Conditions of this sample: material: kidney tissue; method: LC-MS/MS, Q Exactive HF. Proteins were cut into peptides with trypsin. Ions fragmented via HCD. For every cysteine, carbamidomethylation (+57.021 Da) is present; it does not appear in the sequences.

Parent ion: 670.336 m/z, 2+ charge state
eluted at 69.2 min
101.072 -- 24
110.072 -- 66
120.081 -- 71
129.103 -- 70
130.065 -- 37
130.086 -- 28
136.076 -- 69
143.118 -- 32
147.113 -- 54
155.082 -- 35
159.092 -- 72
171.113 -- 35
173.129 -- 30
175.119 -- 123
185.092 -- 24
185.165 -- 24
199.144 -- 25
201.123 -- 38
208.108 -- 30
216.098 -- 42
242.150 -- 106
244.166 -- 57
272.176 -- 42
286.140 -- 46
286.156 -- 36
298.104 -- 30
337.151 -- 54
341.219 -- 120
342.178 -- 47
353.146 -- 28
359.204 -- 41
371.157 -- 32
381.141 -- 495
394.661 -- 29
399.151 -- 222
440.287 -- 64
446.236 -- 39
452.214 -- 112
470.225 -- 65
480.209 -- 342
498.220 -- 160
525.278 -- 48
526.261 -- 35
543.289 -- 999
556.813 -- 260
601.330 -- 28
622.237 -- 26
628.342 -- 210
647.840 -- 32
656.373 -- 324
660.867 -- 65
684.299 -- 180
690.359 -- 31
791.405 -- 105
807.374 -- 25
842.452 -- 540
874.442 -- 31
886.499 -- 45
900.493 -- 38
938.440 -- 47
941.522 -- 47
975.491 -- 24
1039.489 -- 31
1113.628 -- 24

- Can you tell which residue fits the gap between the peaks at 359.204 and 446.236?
  The difference is 87.032, which corresponds to serine (S), residue mass 87.032.

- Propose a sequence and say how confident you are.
  (-17.03)-QDATVWIPSPSR (0.99)

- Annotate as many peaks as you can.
  imm(Q): 101.07
imm(W): 159.09
TV-28 internal: 173.13
y1: 175.12
PS internal: 185.09
TV internal: 201.12
VW internal: 286.16
b3: 298.10
y3-17: 342.18
y3: 359.20
a4: 371.16
b4-18: 381.14
b4: 399.15
y4: 446.24
a5: 470.23
b5-18: 480.21
b5: 498.22
y5-18: 525.28
y5-17: 526.26
y5: 543.29
y6: 656.37
b6: 684.30
y7: 842.45
y8: 941.52

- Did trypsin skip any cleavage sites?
  No.

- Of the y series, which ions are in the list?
  y1, y3, y4, y5, y6, y7 and y8.

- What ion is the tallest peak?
  Identity of m/z 543.289: y5 - the last 5 residues (PSPSR), charge 1+.